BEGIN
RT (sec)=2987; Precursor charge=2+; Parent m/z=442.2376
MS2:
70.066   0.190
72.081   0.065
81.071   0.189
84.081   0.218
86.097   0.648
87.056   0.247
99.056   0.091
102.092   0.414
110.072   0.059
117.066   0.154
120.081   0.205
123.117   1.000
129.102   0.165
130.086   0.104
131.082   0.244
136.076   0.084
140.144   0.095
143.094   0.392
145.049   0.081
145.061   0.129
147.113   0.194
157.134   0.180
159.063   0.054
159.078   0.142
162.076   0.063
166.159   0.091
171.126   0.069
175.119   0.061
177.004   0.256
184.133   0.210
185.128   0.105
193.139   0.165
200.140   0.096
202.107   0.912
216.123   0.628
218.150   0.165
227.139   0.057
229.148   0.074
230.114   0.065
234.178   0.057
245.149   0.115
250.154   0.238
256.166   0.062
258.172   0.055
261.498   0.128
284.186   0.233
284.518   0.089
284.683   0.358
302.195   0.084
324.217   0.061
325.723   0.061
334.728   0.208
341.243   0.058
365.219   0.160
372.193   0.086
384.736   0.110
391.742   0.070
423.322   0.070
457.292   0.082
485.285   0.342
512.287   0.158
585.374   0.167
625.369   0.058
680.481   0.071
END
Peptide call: GSNLFFAK
Reliability: 0.99
Formula: C42H62N10O11 | Calculated monoisotopic mass: 882.4600 Da | Precursor mass error: +0.8 ppm | Matched intensity: 24% | Organism: Ectocarpus siliculosus
Ions assigned: 86.097 -> imm. L/I, 87.056 -> imm. N, 84.081 -> imm. K-NH3, 120.081 -> imm. F, 147.113 -> y1, 129.102 -> y1-H2O, 218.150 -> y2, 365.219 -> y3, 512.287 -> y4, 117.066 -> a2, 145.061 -> b2, 130.086 -> y1-NH3, 200.140 -> y2-H2O, 372.193 -> b4, 625.369 -> y5

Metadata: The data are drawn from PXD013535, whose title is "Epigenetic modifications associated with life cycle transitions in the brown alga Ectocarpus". The specimen is from Ectocarpus siliculosus. Recorded for this sample: strain: Ec32; material: histones from isolated nuclei; extract: acid-extracted histones, SDS-PAGE gel band, protease digest. Cleaved with trypsin. The spectra come from Q Exactive HF-X, and fragmentation was by HCD.